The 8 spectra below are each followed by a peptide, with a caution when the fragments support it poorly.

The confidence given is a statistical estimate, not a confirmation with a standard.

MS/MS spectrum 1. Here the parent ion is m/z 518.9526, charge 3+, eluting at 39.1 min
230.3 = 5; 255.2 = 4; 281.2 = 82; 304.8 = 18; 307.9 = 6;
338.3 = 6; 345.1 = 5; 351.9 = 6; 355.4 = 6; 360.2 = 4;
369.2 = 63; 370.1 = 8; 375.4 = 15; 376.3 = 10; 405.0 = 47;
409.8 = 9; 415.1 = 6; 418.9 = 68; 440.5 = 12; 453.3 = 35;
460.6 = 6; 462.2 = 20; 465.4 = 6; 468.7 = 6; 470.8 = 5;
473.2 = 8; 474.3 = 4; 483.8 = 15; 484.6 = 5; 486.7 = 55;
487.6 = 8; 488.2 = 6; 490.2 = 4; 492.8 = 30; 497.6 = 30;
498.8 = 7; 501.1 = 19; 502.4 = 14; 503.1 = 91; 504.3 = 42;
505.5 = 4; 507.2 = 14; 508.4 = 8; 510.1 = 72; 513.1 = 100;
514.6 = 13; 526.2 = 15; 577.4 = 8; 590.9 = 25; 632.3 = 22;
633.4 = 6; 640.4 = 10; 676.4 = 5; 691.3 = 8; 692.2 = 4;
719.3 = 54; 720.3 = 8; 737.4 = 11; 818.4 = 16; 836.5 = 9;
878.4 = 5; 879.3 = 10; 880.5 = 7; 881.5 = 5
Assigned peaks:
y(3) +VTR 375.4
y(5) +QE 632.3
y(6) +S 719.3
y(7) +V 818.4
y(9)^2 +AE 510.1
b(3)^2 +(tmt)-H(cam)IA 304.8
b(4) +E 737.4
b(4)^2 369.2
b(5) +V 836.5
b(5)^2 418.9
b(6)^2 +S 462.2
b(7)^2 +Q 526.2
b(8)^2 +E 590.9
b(9)^2 +V 640.4
b(6)-H2O^2 453.3
y(7)^2 or b(5)-H2O^2 409.8
p-H2O^3 513.1
y(5) iso1 633.4
y(6) iso1 720.3
Matches:
#1 (tmt)-H(cam)IAEVSQEVTR: more likely than not, 70%

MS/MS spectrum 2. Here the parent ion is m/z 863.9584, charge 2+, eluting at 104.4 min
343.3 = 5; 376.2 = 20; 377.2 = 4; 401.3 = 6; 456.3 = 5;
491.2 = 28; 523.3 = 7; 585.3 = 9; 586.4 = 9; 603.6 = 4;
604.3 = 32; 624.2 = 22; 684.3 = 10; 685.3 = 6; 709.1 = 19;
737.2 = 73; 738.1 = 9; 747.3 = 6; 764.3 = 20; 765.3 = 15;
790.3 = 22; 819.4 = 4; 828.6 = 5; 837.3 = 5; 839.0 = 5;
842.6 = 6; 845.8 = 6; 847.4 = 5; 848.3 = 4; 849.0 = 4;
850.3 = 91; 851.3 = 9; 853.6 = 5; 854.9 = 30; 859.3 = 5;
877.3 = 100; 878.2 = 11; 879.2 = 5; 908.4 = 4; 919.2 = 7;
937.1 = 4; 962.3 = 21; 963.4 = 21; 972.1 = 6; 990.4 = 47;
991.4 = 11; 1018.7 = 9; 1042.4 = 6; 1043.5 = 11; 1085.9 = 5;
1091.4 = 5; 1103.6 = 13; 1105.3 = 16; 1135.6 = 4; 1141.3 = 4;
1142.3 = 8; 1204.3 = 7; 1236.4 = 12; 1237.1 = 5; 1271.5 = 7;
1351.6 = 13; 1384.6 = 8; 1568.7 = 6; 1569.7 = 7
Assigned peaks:
y(1) +K(tmt) 376.2
y(2) +D 491.2
y(3) +L 604.3
y(4) +W 790.3
y(5) +S 877.3
y(6) +I 990.4
y(7) +I 1103.6
b(3) +(tmt)-C(triox)NE 624.2
b(4) +I 737.2
b(5) +I 850.3
b(8) +SWL 1236.4
b(9) +D 1351.6
y(5)-H2O 859.3
b(6)-H2O 919.2
b(7)-H2O 1105.3
a(4) 709.1
p-H2O^2 854.9
y(1) iso1 377.2
b(4) iso1 738.1
b(5) iso1 851.3
y(5) iso1 878.2
y(6) iso1 991.4
Matches:
#1 (tmt)-C(triox)NEIISWLDK(tmt): highly likely, 85%
Calculated mass: 1725.9013 Da
Precursor mass error: +0.5 ppm

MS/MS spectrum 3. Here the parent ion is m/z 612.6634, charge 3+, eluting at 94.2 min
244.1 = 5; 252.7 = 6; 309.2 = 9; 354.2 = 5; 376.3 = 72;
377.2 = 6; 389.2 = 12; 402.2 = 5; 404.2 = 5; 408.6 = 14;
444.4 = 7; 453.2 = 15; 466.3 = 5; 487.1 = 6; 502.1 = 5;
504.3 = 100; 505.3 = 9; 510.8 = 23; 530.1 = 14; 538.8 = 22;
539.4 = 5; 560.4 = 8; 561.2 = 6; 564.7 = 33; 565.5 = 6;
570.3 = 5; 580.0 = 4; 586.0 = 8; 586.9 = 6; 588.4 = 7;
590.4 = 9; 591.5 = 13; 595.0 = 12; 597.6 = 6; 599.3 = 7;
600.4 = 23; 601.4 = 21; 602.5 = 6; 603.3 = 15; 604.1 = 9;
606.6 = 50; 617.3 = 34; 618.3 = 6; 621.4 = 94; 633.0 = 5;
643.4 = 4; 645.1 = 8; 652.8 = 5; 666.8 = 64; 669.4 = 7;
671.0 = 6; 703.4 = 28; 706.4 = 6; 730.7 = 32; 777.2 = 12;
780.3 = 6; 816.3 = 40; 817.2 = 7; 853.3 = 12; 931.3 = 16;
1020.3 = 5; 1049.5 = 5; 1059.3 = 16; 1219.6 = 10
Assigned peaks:
y(1) +K(tmt) 376.3
y(2) +Q 504.3
y(2)^2 252.7
y(3) +L 617.3
y(3)^2 309.2
y(4) +C(cam) 777.2
y(4)^2 389.2
y(5)^2 +Q 453.2
y(6) +D 1020.3
y(6)^2 510.8
b(4) 703.4
b(5) +I 816.3
b(5)^2 408.6
b(6) +D 931.3
b(6)^2 466.3
b(7) +Q 1059.3
b(7)^2 530.1
b(8) +C(cam) 1219.6
b(9)^2 +L 666.8
b(10)^2 +Q 730.7
y(2)-NH3 487.1
y(3)-H2O 599.3
y(3)-NH3 600.4
p-H2O^3 606.6
y(1) iso1 377.2
y(2) iso1 505.3
y(3) iso1 618.3
b(5) iso1 817.2
Matches:
#1 (tmt)-MENVIDQC(cam)LQK(tmt): almost certain, 99%
Calculated mass: 1834.9687 Da
Precursor mass error: -0.2 ppm

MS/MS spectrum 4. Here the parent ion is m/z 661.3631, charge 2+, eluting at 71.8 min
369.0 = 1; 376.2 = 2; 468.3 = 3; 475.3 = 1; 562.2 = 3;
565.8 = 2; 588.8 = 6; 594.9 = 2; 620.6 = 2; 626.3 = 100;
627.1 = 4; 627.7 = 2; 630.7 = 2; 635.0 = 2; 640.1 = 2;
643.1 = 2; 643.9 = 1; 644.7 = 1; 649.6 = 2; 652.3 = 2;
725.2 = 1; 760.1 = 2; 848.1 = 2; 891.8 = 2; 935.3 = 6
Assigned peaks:
y(1) +K(tmt) 376.2
y(3) +SV 562.2
y(6) +PLY 935.3
y(6)^2 468.3
b(7) 760.1
y(9)-H2O^2 594.9
p-H2O^2 652.3
Matches:
#1 DPSSPLYSVK(tmt): more likely than not, 80%

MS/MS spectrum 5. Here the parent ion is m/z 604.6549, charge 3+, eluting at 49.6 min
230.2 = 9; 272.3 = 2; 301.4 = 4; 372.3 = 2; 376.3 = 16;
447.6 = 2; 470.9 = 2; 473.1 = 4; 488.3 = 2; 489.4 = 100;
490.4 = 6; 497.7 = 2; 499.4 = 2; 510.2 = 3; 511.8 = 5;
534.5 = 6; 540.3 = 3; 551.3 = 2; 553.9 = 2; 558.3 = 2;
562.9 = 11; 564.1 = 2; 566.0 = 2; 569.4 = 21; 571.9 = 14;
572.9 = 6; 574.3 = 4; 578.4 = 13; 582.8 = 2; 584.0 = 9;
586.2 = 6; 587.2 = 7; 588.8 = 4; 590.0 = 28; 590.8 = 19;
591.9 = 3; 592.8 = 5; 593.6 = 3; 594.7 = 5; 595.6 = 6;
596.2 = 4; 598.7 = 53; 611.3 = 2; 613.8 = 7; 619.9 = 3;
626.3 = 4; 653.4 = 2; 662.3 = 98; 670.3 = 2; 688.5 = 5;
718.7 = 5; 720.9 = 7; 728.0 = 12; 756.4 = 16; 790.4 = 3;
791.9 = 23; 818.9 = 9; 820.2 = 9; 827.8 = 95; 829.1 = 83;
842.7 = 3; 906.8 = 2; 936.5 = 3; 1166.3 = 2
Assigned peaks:
y(1) +K(tmt) 376.3
y(2) +L 489.4
y(3) +D(na) 626.3
y(6)^2 +QGE 470.9
y(8)^2 +PS 562.9
y(9)^2 +N 619.9
y(11)^2 +TT 720.9
y(12)^2 +A 756.4
b(1) +(tmt)-A 301.4
b(2) +A 372.3
b(3) +T 473.1
b(4) +T 574.3
b(5) +N 688.5
b(11)^2 662.3
p-H2O^3 598.7
y(2) iso1 490.4
Matches:
#1 (tmt)-AATTNPSQGEDLK(tmt) with a sodium ion in place of a proton (+21.982 Da) (unlocalised): highly likely, 90%

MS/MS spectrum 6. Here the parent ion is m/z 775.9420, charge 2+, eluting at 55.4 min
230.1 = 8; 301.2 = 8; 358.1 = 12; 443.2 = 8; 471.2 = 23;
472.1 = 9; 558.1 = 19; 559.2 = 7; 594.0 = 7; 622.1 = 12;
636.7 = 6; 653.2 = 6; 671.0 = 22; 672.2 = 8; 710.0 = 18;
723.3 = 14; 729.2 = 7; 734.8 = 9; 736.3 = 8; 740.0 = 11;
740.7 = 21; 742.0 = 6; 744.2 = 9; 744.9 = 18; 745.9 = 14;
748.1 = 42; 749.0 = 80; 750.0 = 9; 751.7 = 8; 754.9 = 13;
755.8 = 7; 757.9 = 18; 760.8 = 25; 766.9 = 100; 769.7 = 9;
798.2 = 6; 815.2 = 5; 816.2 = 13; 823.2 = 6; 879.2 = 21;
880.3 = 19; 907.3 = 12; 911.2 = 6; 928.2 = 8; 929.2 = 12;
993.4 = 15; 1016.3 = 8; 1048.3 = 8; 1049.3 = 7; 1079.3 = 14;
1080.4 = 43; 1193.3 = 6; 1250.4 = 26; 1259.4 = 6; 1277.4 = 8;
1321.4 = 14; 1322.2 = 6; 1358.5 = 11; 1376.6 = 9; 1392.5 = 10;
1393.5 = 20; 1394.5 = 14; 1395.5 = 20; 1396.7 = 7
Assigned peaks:
y(6) 622.1
y(9) +GSI 879.2
y(11) +SL 1079.3
b(1) +(tmt)-A 301.2
b(2) +G 358.1
b(3) +L 471.2
b(4) +S 558.1
b(5) +L 671.0
b(7) +GS 815.2
b(8) +I 928.2
b(5)-H2O 653.2
a(3) 443.2
b(3) iso1 472.1
b(4) iso1 559.2
Matches:
#1 (tmt)-AGLSLGSISSSSVR at M+1: almost certain, 99%
Calculated mass: 1548.8674 Da

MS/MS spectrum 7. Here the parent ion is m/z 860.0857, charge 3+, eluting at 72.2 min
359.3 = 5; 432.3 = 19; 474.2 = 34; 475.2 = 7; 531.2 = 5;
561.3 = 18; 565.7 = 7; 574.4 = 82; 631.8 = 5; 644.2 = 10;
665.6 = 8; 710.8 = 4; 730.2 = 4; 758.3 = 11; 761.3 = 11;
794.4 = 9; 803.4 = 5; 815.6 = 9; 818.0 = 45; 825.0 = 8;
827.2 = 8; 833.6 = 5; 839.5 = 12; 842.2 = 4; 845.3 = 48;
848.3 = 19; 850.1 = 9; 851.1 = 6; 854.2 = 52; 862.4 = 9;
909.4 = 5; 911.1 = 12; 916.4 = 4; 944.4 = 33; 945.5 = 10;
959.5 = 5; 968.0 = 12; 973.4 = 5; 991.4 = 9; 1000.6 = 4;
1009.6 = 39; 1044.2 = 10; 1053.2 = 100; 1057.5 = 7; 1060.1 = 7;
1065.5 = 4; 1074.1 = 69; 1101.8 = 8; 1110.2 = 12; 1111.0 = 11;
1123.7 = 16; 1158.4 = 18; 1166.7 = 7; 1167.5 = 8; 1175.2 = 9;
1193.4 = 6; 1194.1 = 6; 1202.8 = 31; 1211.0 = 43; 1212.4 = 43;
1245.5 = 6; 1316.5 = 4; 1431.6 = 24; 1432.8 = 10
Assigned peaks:
y(4) 432.3
y(5) +E 561.3
y(7) +AE 761.3
y(8) +T 862.4
y(9) +E 991.4
y(10)^2 +R 574.4
y(11)^2 +D 631.8
y(13)^2 +SA 710.8
y(15)^2 +LT 818.0
y(17)^2 +GE 911.1
y(18)^2 +N 968.0
y(20)^2 +GI 1053.2
y(21)^2 +N(deam) 1111.0
b(1) +(tmt)-E 359.3
b(2) +N(deam) 474.2
b(3) +G 531.2
b(4) +I 644.2
b(5) +N 758.3
b(7) +GE 944.4
b(8) +L 1057.5
b(12) 1431.6
b(13)^2 +R 794.4
b(15)^2 +ET 909.4
b(17)^2 +AE 1009.6
b(18)^2 +E 1074.1
b(19)^2 +V 1123.7
b(20)^2 +S 1167.5
b(21)^2 +A 1202.8
y(9)-H2O 973.4
b(14)-H2O^2 850.1
b(17)-H2O^2 1000.6
a(7) 916.4
p-H2O^3 854.2
b(2) iso1 475.2
b(7) iso1 945.5
b(12) iso1 1432.8
Matches:
#1 (tmt)-EN(deam)GINGELTSADRETAEEVSAR: almost certain, 98%
Calculated mass: 2577.2357 Da
Precursor mass error: -0.2 ppm

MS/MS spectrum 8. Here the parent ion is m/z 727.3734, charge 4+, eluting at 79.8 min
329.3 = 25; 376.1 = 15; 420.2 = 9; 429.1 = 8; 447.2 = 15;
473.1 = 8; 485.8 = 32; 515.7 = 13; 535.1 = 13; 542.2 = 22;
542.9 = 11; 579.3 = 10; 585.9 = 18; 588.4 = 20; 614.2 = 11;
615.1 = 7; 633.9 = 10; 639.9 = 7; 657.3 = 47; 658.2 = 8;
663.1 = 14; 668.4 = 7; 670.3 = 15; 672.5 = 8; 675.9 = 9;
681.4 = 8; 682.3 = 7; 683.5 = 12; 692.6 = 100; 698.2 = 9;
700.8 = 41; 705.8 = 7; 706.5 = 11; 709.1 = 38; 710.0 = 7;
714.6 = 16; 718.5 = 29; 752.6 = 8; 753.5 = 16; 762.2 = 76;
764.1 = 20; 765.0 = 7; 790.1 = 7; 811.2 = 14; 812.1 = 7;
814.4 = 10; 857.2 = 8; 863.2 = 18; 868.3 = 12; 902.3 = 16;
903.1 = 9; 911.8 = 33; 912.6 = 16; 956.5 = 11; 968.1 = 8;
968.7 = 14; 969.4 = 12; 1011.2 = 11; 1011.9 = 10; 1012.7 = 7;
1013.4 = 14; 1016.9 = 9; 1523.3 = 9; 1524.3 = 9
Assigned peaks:
y(4) 535.1
y(5) +Q 663.1
y(6) +T 764.1
y(7) +V 863.2
y(12)^2 698.2
y(13)^2 +Q 762.2
y(14)^2 +V 811.2
y(15)^2 +N 868.3
y(16)^2 +S 911.8
y(17)^2 +L 968.7
b(4) 657.3
b(4)^2 329.3
b(6) +SL 857.2
b(7)^2 +I 485.8
b(9)^2 +LS 585.9
b(11)^2 +NV 692.6
b(16)^2 956.5
y(13)-H2O^2 752.6
b(4) iso1 658.2
y(6) iso1 765.0
Matches:
#1 (tmt)-IEQGSLILSNVQPSDTMVTQC(cam)EAR at M+1: almost certain, 99%
Calculated mass: 2904.4524 Da

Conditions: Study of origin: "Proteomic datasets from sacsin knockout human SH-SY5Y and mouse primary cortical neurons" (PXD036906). The biological source of the sample is Mus musculus. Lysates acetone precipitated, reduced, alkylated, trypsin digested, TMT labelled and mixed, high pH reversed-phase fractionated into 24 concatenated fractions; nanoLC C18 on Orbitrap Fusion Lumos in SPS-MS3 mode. Digest: trypsin. Ions fragmented via CID. MS2 resolution: low (0.5 m/z tolerance).